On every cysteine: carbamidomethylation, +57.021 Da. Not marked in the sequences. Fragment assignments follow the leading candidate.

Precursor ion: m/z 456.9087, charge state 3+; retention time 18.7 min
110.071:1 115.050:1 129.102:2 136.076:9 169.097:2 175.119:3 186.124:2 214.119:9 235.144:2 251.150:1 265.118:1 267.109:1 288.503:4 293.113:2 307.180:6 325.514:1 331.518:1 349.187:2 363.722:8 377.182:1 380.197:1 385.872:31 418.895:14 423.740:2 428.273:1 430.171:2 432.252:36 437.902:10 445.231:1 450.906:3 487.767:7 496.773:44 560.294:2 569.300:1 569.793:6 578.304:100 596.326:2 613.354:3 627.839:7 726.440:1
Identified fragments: 175.119: y1 +R; 428.273: y3 +PR; 613.354: y6 +GGA; 307.180: y6++; 726.440: y7 +L; 363.722: y7++; 432.252: y8++ +H; 496.773: y9++ +E; 578.304: y10++ +Y; 385.872: y10+++; 627.839: y11++ +V; 418.895: y11+++; 437.902: y12+++ +G; 115.050: b2 +GG; 214.119: b3 +V; 377.182: b4 +Y; 596.326: y6-NH3; 423.740: y8-NH3++; 487.767: y9-H2O++; 569.300: y10-H2O++; 569.793: y10-NH3++; 186.124: a3; 349.187: a4; 450.906: precursor-H2O+++; 169.097: int AP; 251.150: int HL; 265.118: int YE-CO; 267.109: int EH; 293.113: int YE; 430.171: int YEH; 110.071: H immonium; 136.076: Y immonium
Leading candidate: GGVYEHLGGAPRR (almost certain, 99%)
Mods: none
Formula: C59H93N21O17
Monoisotopic mass: 1367.7058 Da
Precursor error: -1.1 ppm
Bond coverage: 9 of 12
Order not fixed by the main ion series: G8-A10, P11-R12

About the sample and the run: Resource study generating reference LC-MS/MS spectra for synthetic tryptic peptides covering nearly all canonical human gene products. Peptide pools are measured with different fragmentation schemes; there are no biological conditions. Sample conditions: run type: standard. MS2 fragmentation method: HCD. Origin: chemical peptide synthesis.